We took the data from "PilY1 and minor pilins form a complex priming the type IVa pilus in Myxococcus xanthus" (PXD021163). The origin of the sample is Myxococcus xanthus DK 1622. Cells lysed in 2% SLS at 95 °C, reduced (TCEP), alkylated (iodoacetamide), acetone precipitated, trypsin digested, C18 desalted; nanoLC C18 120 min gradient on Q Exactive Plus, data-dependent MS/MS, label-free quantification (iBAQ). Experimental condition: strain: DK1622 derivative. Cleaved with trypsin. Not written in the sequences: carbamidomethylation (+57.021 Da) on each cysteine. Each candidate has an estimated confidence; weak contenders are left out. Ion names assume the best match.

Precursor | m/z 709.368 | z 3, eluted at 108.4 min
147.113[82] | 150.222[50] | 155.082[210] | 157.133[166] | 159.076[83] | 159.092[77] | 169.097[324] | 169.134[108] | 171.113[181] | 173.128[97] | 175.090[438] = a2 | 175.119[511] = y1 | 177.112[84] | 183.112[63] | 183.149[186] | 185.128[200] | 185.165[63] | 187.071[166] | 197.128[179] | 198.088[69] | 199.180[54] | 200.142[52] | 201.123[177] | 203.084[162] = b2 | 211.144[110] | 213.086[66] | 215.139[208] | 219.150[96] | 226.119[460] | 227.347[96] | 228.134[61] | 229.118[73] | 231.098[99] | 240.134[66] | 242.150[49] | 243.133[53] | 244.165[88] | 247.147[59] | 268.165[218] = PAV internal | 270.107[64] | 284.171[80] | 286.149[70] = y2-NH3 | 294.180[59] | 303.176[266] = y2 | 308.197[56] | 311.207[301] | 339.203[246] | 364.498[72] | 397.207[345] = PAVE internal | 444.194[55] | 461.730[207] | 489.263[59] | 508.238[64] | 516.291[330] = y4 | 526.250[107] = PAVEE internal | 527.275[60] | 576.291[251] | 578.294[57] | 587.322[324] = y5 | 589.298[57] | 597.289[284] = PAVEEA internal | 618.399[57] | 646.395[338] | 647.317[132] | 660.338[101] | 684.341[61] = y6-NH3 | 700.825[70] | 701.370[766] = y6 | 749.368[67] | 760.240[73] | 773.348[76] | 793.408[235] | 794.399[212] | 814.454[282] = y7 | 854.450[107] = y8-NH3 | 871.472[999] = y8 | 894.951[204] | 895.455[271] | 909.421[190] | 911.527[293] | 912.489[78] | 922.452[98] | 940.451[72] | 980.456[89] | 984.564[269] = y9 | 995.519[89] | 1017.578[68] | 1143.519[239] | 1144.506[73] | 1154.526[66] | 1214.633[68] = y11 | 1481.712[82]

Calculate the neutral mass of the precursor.
With 1.00728 as the proton mass, (m/z − 1.00728) × 3 = 2125.082 Da.

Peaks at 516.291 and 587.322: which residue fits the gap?
Measured gap 71.031 versus residue mass 71.037: a match to alanine (A).

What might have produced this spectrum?
AMPAVEEALTELGLNANVQR [0.99]

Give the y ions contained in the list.
y1, y2, y4, y5, y6, y7, y8, y9 and y11.

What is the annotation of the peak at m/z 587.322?
The ion y5 gives the peak at m/z 587.322; it corresponds to the last 5 residues (ANVQR), charge 1+.

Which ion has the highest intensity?
The ion y8 gives the peak at m/z 871.472; it corresponds to the last 8 residues (GLNANVQR), charge 1+.

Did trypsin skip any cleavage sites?
Missed cleavages: none.